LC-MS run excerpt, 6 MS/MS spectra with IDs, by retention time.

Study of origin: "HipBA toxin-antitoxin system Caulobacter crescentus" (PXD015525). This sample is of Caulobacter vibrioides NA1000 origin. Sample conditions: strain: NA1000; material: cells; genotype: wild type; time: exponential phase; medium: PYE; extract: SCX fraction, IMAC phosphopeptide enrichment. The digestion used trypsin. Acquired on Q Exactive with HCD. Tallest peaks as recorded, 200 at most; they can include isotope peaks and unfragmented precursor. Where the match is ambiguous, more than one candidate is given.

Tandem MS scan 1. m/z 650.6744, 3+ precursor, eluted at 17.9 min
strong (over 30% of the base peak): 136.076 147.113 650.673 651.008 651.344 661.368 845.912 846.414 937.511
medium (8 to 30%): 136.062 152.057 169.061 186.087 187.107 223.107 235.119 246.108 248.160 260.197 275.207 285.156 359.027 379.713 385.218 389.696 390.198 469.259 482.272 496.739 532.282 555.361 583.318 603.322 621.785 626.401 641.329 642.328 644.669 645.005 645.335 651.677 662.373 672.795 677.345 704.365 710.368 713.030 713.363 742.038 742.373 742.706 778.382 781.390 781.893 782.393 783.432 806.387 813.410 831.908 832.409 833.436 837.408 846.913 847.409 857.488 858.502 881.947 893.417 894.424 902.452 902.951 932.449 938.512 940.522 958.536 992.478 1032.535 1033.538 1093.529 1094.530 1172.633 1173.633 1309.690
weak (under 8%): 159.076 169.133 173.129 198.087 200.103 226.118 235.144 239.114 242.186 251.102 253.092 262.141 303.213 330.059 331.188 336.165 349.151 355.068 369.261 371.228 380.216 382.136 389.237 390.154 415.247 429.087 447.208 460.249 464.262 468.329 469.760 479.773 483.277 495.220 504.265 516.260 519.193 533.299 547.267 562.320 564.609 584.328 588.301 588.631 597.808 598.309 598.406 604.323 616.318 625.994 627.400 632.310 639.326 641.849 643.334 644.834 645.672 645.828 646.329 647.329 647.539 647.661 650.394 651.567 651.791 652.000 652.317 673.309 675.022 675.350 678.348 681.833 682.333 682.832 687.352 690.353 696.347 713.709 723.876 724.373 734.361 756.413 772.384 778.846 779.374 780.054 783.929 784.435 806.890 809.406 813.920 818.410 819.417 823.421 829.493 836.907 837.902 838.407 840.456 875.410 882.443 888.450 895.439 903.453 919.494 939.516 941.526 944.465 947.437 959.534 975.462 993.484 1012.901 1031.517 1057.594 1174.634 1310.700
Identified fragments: 651.008: prec+++ iso1; 650.673: prec+++; 136.076: imm(Y); 651.344: prec+++ iso2; 661.368: b(5); 846.414: b(14)++ iso1; 147.113: y(1); 845.912: b(14)++; 651.677: prec+++ iso3; 260.197: y(2); 1172.633: b(10); 641.329: y(5); 1173.633: b(10) iso1; 389.696: y(6)++; 379.713: b(6)++; 644.669: prec-H2O+++; 781.390: b(13)++; 645.005: prec-H2O+++ iso1; 645.335: prec-H2O+++ iso2; 857.488: b(7); 781.893: b(13)++ iso1; 893.417: y(7); 778.382: y(6); 662.373: b(5) iso1; 846.913: b(14)++ iso2; 902.452: b(15)++; 1093.529: y(9); 902.951: b(15)++ iso1; 642.328: y(5) iso1; 958.536: b(8); 940.522: b(8)-H2O; 390.198: y(6)++ iso1; 847.409: b(14)++ iso3; 1094.530: y(9) iso1; 894.424: y(7) iso1; 837.408: b(14)-NH3++; 1309.690: b(11); 782.393: b(13)++ iso2; 992.478: y(8); 496.739: y(8)++; 253.092: int DH; 504.265: y(4); 959.534: b(8) iso1; 479.773: b(8)++; 1174.634: b(10) iso2; 547.267: y(9)++; 645.672: prec-H2O+++ iso3; 1310.700: b(11) iso1; 829.493: a(7); 903.453: b(15)++ iso2; 836.907: b(14)-H2O++; 993.484: y(8) iso1; 447.208: y(7)++; 371.228: y(3)-H2O; 389.237: y(3); 840.456: b(7)-NH3; 382.136: int HDE; 941.526: b(8)-H2O iso1; 519.193: int HHDE; 235.144: a(2); 369.261: int VRL; 772.384: b(13)-H2O++; 390.154: int DHH; 837.902: b(14)-NH3++ iso1; 643.334: y(5) iso2; 838.407: b(14)-NH3++ iso2; 242.186: y(2)-H2O; 380.216: b(6)++ iso1; 875.410: y(7)-H2O; 495.220: int HDEL; 1057.594: b(9); 331.188: b(5)++; 975.462: y(8)-NH3; 723.876: b(12)++
Candidate: YVRLEPVTVDHHDELK
Probability correct: 0.99
Chemical formula: C87H136N24O27
Explained intensity: 54%

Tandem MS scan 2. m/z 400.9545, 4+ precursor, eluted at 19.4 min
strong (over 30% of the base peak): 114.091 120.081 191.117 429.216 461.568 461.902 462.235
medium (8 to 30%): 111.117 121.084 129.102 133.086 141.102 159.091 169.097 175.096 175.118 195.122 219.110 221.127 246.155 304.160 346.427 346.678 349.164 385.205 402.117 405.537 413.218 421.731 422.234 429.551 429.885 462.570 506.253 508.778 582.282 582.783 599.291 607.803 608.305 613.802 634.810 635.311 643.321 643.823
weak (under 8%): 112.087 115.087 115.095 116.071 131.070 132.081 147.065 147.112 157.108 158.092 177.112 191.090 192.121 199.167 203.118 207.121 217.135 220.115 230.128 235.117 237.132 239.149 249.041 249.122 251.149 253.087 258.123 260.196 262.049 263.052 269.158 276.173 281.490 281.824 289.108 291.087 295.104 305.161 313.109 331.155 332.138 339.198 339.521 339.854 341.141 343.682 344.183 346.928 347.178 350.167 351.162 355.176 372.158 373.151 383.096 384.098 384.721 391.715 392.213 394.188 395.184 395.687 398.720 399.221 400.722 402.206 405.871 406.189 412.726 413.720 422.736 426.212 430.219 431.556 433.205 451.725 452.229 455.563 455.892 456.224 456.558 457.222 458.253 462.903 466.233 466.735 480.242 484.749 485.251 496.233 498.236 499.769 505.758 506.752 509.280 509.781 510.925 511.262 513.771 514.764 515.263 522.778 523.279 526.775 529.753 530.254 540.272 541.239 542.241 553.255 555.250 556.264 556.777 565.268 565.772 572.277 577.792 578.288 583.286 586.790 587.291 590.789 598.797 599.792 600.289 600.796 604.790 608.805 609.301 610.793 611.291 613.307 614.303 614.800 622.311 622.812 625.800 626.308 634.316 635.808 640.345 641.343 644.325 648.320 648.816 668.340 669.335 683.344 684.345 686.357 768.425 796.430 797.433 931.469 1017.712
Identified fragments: 120.081: imm(F); 461.568: y(11)+++; 461.902: y(11)+++ iso1; 191.117: a(2); 429.216: y(10)+++; 462.235: y(11)+++ iso2; 175.118: y(1); 346.427: y(11)++++; 421.731: y(6)++; 429.551: y(10)+++ iso1; 141.102: int PA-CO; 643.321: y(10)++; 634.810: y(10)-NH3++; 346.678: y(11)++++ iso1; 599.291: y(9)-NH3++; 405.537: y(9)+++; 607.803: y(9)++; 169.097: int PA; 635.311: y(10)-NH3++ iso1; 608.305: y(9)++ iso1; 422.234: y(6)++ iso1; 429.885: y(10)+++ iso2; 462.570: y(11)+++ iso3; 643.823: y(10)++ iso1; 159.091: imm(W); 121.084: imm(F) iso1; 219.110: b(2); 506.253: y(8)-NH3++; 304.160: y(2); 413.218: y(6)-NH3++; 346.928: y(11)++++ iso2; 514.764: y(8)++; 192.121: a(2) iso1; 405.871: y(9)+++ iso1; 281.490: y(6)+++; 668.340: y(5)-H2O; 669.335: y(5)-NH3; 599.792: y(9)-NH3++ iso1; 644.325: y(10)++ iso2; 541.239: int PAWAD; 343.682: y(5)++; 600.289: y(9)-NH3++ iso2; 635.808: y(10)-NH3++ iso2; 634.316: y(10)-H2O++; 413.720: y(6)-NH3++ iso1; 506.752: y(8)-NH3++ iso1; 412.726: y(6)-H2O++; 572.277: y(4)-NH3; 158.092: y(1)-NH3; 258.123: int AW; 608.805: y(9)++ iso2; 598.797: y(9)-H2O++; 281.824: y(6)+++ iso1; 230.128: int AW-CO; 422.736: y(6)++ iso2; 430.219: y(10)+++ iso3; 347.178: y(11)++++ iso3; 515.263: y(8)++ iso1; 542.241: int PAWAD iso1; 686.357: y(5); 344.183: y(5)++ iso1; 112.087: imm(R-NH3); 433.205: y(3); 355.176: int PAW; 157.108: y(1)-H2O; 498.236: b(9)-NH3++; 426.212: int PAWA; 626.308: b(6)-H2O; 505.758: y(8)-H2O++; 373.151: int WAD; 600.796: y(9)-NH3++ iso3; 609.301: y(9)++ iso3; 220.115: b(2) iso1; 305.161: y(2) iso1
Candidate: AFPAWADRPREER
Probability correct: 0.99
Chemical formula: C71H105N23O20
Explained intensity: 63%

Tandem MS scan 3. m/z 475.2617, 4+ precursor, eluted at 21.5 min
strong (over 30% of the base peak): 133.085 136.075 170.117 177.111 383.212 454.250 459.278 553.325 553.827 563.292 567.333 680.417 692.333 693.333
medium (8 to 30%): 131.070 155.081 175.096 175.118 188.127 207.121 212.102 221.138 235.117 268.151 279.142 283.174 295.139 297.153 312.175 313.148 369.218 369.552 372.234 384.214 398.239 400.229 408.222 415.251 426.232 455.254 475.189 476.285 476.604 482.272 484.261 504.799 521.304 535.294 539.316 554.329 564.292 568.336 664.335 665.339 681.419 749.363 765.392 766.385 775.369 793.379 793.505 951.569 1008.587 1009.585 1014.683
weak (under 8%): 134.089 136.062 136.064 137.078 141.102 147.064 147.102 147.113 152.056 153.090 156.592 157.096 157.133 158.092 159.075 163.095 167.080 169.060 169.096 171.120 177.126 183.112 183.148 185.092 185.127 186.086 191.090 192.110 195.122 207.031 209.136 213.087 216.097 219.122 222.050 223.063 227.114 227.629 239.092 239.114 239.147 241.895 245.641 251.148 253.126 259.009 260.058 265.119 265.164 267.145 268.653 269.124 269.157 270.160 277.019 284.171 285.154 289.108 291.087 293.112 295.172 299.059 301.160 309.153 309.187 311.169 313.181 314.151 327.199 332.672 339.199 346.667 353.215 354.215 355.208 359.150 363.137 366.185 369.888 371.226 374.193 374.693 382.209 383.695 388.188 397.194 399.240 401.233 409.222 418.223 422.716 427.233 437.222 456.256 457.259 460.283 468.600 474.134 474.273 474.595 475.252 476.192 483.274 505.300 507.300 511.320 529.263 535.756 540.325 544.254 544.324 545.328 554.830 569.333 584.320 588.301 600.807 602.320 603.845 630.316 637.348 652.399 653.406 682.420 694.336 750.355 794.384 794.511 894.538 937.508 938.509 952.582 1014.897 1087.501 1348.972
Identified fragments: 454.250: y(4); 692.333: b(6); 567.333: y(5); 553.325: y(11)++; 680.417: y(6); 383.212: y(3); 553.827: y(11)++ iso1; 563.292: b(5); 136.075: imm(Y); 693.333: b(6) iso1; 400.229: b(4); 793.379: b(7); 455.254: y(4) iso1; 175.118: y(1); 1008.587: y(10); 568.336: y(5) iso1; 539.316: int PGGTIL; 664.335: a(6); 681.419: y(6) iso1; 369.218: y(11)+++; 426.232: int PGGTI; 313.148: int TPGG; 793.505: y(7); 369.552: y(11)+++ iso1; 372.234: a(4); 312.175: y(2); 1009.585: y(10) iso1; 535.294: a(5); 564.292: b(5) iso1; 951.569: y(9); 775.369: b(7)-H2O; 155.081: int PG; 665.339: a(6) iso1; 554.329: y(11)++ iso2; 212.102: int PGG; 504.799: y(10)++; 384.214: y(3) iso1; 284.171: y(5)++; 694.336: b(6) iso2; 397.194: b(7)++; 794.384: b(7) iso1; 388.188: b(7)-H2O++; 505.300: y(10)++ iso1; 313.181: y(2) iso1; 603.845: y(12)++; 227.629: y(4)++; 794.511: y(7) iso1; 544.254: b(11)-H2O++; 544.324: y(11)-H2O++; 427.233: int PGGTI iso1; 293.112: int YE; 366.185: y(3)-NH3; 682.420: y(6) iso2; 437.222: y(4)-NH3; 157.133: int LA-CO; 540.325: int PGGTIL iso1; 137.078: imm(Y) iso1; 554.830: y(11)++ iso3; 301.160: b(3); 314.151: int TPGG iso1; 600.807: b(12)-H2O++; 346.667: b(6)++; 369.888: y(11)+++ iso2; 401.233: b(4) iso1; 185.127: int LA; 456.256: y(4) iso2; 156.592: y(2)++; 157.096: int GV; 227.114: b(2)-NH3; 192.110: y(3)++; 265.119: int YE-CO; 216.097: int GGT; 158.092: y(1)-NH3; 159.075: int GT
Candidate: SRGVYETPGGTILLAAHR
Probability correct: 0.99
Chemical formula: C83H136N26O25
Explained intensity: 57%

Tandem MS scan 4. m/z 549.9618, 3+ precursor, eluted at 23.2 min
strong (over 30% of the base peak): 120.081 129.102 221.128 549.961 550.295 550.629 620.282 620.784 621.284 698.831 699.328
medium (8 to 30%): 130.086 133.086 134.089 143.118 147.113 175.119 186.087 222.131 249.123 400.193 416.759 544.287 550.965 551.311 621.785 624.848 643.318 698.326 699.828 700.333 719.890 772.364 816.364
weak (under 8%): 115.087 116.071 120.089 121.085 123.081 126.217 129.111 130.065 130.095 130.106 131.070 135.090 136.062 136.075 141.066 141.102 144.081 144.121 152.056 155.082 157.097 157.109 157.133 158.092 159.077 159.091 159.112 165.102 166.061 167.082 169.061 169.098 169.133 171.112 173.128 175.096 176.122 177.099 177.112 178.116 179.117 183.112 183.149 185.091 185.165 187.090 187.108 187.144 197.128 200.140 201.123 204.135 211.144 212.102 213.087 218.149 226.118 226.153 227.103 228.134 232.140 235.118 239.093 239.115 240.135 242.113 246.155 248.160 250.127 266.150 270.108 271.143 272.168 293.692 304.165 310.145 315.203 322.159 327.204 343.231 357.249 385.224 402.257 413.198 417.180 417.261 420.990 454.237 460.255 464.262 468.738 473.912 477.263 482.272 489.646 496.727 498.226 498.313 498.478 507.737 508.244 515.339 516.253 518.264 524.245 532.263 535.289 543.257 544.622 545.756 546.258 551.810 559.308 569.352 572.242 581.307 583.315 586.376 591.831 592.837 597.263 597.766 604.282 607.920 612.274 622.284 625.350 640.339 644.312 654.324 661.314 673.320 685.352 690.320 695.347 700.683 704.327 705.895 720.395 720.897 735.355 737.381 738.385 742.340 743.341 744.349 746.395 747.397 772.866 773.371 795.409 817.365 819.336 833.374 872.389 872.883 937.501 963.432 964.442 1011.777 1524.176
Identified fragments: 550.295: prec+++ iso1; 549.961: prec+++; 550.629: prec+++ iso2; 120.081: imm(F); 175.119: y(1); 550.965: prec+++ iso3; 816.364: b(7); 416.759: y(7)++; 544.287: prec-NH3+++; 624.848: y(11)++; 400.193: b(3); 817.365: b(7) iso1; 544.622: prec-NH3+++ iso1; 417.261: y(7)++ iso1; 625.350: y(11)++ iso1; 569.352: y(5)-NH3; 963.432: b(8); 746.395: y(13)++; 121.085: imm(F) iso1; 737.381: b(13)++; 158.092: y(1)-NH3; 157.109: y(1)-H2O; 604.282: b(5); 964.442: b(8) iso1; 293.692: y(5)++; 586.376: y(5); 129.111: a(1); 515.339: y(4); 402.257: y(3); 498.313: y(4)-NH3; 343.231: y(6)++; 270.108: int GPD; 176.122: y(1) iso1
Candidate: RQDFGPDFVALARR
Probability correct: 0.99
Chemical formula: C73H114N24O20
Explained intensity: 35%

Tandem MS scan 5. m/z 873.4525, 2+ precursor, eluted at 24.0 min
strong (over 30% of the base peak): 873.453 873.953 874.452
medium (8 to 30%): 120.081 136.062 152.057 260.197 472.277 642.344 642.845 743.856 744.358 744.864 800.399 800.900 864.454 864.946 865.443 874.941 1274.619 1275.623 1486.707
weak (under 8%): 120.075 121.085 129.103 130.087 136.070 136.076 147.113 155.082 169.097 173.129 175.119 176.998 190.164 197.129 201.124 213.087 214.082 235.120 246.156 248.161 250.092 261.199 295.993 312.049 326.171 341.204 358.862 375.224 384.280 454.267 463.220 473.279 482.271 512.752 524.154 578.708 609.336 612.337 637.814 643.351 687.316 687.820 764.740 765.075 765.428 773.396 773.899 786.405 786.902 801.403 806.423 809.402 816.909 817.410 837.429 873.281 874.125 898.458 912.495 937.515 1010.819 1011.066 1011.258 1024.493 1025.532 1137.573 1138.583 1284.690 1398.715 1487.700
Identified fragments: 873.953: prec++ iso1; 873.453: prec++; 874.452: prec++ iso2; 744.358: b(13)++ iso1; 260.197: y(2); 472.277: y(4); 743.856: b(13)++; 864.946: prec-NH3++; 800.399: b(14)++; 642.344: y(11)++; 1274.619: b(11); 865.443: prec-NH3++ iso1; 744.864: b(13)++ iso2; 642.845: y(11)++ iso1; 864.454: prec-H2O++; 1275.623: b(11) iso1; 1486.707: b(13); 120.081: imm(F); 800.900: b(14)++ iso1; 1137.573: b(10); 129.103: y(1)-H2O; 213.087: int PD; 147.113: y(1); 201.124: b(2); 1487.700: b(13) iso1; 773.396: y(13)++; 765.428: y(6); 643.351: y(11)++ iso2; 816.909: y(14)++; 609.336: y(5); 773.899: y(13)++ iso1; 912.495: y(7); 1138.583: b(10) iso1; 261.199: y(2) iso1; 801.403: b(14)++ iso2; 326.171: int PDI; 473.279: y(4) iso1; 463.220: b(4); 1398.715: y(12); 130.087: y(1)-NH3; 817.410: y(14)++ iso1; 173.129: a(2); 637.814: b(11)++; 375.224: y(3); 454.267: y(4)-H2O; 235.120: int HP; 121.085: imm(F) iso1
Candidate: LSFDGNSLFRHPDIK
Probability correct: 0.99
Chemical formula: C79H120N22O23
Explained intensity: 81%

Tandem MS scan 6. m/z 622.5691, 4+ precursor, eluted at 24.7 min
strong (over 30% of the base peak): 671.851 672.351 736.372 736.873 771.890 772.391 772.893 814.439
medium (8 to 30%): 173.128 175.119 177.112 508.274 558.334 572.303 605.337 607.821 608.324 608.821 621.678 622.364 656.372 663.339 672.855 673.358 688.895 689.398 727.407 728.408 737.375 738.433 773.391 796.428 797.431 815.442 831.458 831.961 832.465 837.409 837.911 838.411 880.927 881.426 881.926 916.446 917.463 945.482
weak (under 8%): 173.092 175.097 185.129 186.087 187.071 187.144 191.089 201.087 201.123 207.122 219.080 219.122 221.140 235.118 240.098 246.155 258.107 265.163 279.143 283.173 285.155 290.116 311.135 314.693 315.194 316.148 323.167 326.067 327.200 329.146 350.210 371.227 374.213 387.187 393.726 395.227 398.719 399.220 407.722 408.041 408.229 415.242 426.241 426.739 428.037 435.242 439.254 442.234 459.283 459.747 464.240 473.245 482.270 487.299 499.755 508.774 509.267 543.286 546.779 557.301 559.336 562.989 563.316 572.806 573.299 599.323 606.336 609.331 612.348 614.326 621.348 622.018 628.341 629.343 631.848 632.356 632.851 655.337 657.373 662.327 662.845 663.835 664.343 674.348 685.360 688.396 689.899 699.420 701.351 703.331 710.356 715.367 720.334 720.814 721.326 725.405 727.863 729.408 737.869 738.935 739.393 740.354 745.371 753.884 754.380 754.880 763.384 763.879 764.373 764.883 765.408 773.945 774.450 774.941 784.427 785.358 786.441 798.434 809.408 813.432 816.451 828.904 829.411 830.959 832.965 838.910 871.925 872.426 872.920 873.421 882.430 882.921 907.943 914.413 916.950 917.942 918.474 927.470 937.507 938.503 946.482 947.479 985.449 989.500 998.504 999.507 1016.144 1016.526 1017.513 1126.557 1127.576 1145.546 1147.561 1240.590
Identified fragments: 771.890: y(13)++; 772.391: y(13)++ iso1; 736.372: y(12)++; 736.873: y(12)++ iso1; 671.851: y(11)++; 814.439: b(8); 772.893: y(13)++ iso2; 672.351: y(11)++ iso1; 607.821: y(10)++; 727.407: b(7); 881.426: y(15)++ iso1; 796.428: b(8)-H2O; 737.375: y(12)++ iso2; 608.324: y(10)++ iso1; 837.911: y(14)++ iso1; 880.927: y(15)++; 837.409: y(14)++; 815.442: b(8) iso1; 672.855: y(11)++ iso2; 773.391: y(13)++ iso3; 656.372: b(6); 881.926: y(15)++ iso2; 558.334: y(5); 945.482: b(9); 838.411: y(14)++ iso2; 673.358: y(11)++ iso3; 728.408: b(7) iso1; 916.446: y(16)++; 572.303: y(9)++; 663.339: y(11)-NH3++; 508.274: y(8)++; 797.431: b(8)-H2O iso1; 608.821: y(10)++ iso2; 175.119: y(1); 508.774: y(8)++ iso1; 663.835: y(11)-NH3++ iso1; 763.384: y(13)-NH3++; 946.482: b(9) iso1; 882.430: y(15)++ iso3; 1016.526: b(10); 398.719: b(8)-H2O++; 572.806: y(9)++ iso1; 816.451: b(8) iso2; 838.910: y(14)++ iso3; 543.286: b(5); 487.299: y(4); 786.441: a(8); 201.087: int AE; 763.879: y(13)-NH3++ iso1; 657.373: b(6) iso1; 559.336: y(5) iso1; 173.092: int AE-CO; 916.950: y(16)++ iso1; 374.213: y(3); 399.220: b(8)-H2O++ iso1; 998.504: b(10)-H2O; 871.925: y(15)-H2O++; 464.240: b(9)-H2O++; 798.434: b(8)-H2O iso2; 999.507: b(10)-H2O iso1; 407.722: b(8)++; 219.080: int SM; 872.920: y(15)-H2O++ iso2; 947.479: b(9) iso2; 185.129: int LA; 240.098: int EQ-H2O; 662.845: y(11)-H2O++; 329.146: int AEQ; 872.426: y(15)-H2O++ iso1; 187.071: int DA; 290.116: int ASM; 927.470: b(9)-H2O; 828.904: y(14)-NH3++; 729.408: b(7) iso2; 311.135: int AEQ-H2O; 499.755: b(10)-H2O++; 873.421: y(15)-H2O++ iso3; 907.943: b(16)++; 829.411: y(14)-NH3++ iso1; 473.245: b(9)++; 258.107: int EQ
Candidate: VGRETLASMAEQAQWRDALAQR
Probability correct: 0.99
Chemical formula: C104H171N35O34S
Explained intensity: 66%